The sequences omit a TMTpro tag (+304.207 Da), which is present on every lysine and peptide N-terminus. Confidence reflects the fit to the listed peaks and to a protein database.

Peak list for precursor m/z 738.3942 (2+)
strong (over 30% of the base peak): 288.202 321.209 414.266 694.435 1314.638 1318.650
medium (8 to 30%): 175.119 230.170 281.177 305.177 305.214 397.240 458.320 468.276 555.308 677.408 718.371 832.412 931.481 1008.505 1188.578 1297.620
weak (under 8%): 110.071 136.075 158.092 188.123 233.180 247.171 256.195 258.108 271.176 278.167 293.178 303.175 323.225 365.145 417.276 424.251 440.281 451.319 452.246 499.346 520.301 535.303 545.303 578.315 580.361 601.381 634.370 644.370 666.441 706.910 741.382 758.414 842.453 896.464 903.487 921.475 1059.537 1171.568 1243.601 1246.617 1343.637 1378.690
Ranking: {"YSYNVQELR": "99%"}
Mods: only the fixed ones | Molecular formula: C60[13C]7H103N15[15N]2O20 | Intensity explained: 27% | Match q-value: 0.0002 | Observed mass: 1474.774 Da
Fragment matches:
175.12 y1
288.20 y2
545.30 y4
644.37 y5
758.41 y6
921.48 y7
1008.51 y8
468.28 b1
555.31 b2
718.37 b3
832.41 b4
931.48 b5
1059.54 b6
1188.58 b7
158.09 y1-NH3
271.18 y2-NH3
741.38 y6-NH3
440.28 a1
903.49 a5
365.15 internal SYN
136.08 Y immonium
305.21 intact tag

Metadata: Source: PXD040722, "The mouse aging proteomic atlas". The sample comes from Mus musculus. Sample conditions: strain: C57BL/6J; genotype: wild type; mixed in run: ages 6, 15, 24 and 30 months. Peptides were generated by digestion with trypsin. Spectra were acquired on Orbitrap Fusion Lumos.